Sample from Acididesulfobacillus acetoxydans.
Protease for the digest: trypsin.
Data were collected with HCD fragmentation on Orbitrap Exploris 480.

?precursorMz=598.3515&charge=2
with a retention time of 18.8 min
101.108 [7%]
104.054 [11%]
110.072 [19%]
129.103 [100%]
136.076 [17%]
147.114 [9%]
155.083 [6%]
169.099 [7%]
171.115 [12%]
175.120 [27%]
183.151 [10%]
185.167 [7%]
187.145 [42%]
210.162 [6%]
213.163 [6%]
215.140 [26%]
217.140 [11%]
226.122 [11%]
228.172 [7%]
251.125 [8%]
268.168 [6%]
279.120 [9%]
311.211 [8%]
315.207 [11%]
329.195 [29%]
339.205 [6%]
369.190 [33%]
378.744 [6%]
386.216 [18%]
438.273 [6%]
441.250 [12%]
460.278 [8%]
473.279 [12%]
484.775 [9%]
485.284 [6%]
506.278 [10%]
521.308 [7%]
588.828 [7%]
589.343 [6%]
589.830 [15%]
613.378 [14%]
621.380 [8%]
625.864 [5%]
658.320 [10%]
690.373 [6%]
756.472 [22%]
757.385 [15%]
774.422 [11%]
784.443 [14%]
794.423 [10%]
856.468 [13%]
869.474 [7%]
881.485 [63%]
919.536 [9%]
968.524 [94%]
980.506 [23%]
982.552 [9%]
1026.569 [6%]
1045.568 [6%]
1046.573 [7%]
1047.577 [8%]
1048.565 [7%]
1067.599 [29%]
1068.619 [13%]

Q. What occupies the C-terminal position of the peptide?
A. Residue: arginine (R).

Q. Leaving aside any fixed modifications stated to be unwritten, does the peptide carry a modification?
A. None to report.

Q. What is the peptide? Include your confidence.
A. KVSPYYVLAR 99%

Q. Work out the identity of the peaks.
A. y1 = 175.120 | y5 = 621.380 | y6 = 784.443 | y7 = 881.485 | y7++ = 441.250 | y8 = 968.524 | y8++ = 484.775 | y9 = 1067.599 | b2 = 228.172 | b3 = 315.207 | b2-H2O = 210.162 | a1 = 101.108 | precursor-H2O++ = 589.343 | precursor-NH3++ = 589.830 | imm Y = 136.076

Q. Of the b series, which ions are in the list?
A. b2 and b3.

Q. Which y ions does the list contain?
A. y1, y5, y6, y7, y8 and y9.

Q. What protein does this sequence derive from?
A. Exonuclease SbcCD, C subunit (DEACI_0471, A0A8S0X548), residues 1172 to 1181.